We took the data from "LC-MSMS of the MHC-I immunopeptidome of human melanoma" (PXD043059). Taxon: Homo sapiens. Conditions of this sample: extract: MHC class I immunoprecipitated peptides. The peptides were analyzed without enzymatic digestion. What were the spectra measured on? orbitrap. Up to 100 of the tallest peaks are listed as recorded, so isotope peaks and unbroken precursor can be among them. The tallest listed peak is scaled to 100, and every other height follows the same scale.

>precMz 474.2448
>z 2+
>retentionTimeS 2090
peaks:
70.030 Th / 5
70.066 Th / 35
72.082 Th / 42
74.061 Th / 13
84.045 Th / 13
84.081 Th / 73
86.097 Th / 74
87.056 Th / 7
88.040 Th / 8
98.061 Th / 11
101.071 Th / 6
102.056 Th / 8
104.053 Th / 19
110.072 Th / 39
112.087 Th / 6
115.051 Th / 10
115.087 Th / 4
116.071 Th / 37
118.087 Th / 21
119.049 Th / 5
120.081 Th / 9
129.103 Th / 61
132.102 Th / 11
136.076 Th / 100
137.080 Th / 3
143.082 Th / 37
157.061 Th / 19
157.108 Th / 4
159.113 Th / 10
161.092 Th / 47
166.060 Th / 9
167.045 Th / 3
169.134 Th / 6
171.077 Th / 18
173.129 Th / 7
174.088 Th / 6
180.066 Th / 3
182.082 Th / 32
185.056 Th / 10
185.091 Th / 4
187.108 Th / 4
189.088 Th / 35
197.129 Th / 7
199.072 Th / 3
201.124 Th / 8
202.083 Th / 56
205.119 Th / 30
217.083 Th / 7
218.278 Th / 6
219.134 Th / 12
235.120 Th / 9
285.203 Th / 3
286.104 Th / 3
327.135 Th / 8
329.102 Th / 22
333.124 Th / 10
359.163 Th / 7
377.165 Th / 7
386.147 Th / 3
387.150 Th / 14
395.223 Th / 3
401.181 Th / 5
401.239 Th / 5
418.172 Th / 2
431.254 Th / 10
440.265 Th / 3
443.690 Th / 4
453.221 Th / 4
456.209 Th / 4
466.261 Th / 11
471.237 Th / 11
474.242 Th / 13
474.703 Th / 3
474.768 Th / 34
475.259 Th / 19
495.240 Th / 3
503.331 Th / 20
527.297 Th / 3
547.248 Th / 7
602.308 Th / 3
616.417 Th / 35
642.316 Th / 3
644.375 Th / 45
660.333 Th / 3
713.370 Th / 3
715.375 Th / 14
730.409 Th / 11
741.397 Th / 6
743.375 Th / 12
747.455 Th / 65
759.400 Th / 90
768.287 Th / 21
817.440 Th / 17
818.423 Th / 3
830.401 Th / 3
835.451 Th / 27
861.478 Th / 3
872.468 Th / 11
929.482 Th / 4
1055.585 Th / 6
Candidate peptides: {"STDSRPVSV": "confident, 98%"}
Theoretical neutral mass: 946.4720 Da | Error: +3.2 ppm | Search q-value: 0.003 | From protein: WD repeat-containing protein 20 (WDR20, Q8TBZ3) | Residues: 357-365 | Taxon: Homo sapiens | Precursor neutral mass: 946.475 Da | Order taken from the database: S1-T2, S4-R5, P6-V7
Identified fragments: 759.400 [y7], 161.092 [a2], 644.375 [y6], 72.082 [imm(V)], 70.066 [imm(P)], 189.088 [b2], 205.119 [y2], 118.087 [y1], 171.077 [b2-H2O], 715.375 [a7], 474.242 [parent²⁺], 74.061 [imm(T)], 743.375 [b7], 88.040 [imm(D)], 547.248 [b5], 741.397 [y7-H2O], 112.087 [imm(R-NH3)], 401.239 [y4], 187.108 [y2-H2O], 830.401 [b8], 286.104 [b3-H2O], 440.265 [int SRPV]
Apparently also in the isolation window: SNMIRKSL, 2+, precursor 474.77. Ions: 132.102 [y1], 202.083 [b2], 219.134 [y2], 333.124 [b3], 503.331 [y4], 602.308 [b5], 616.417 [y5], 730.409 [b6], 747.455 [y6], 817.440 [b7]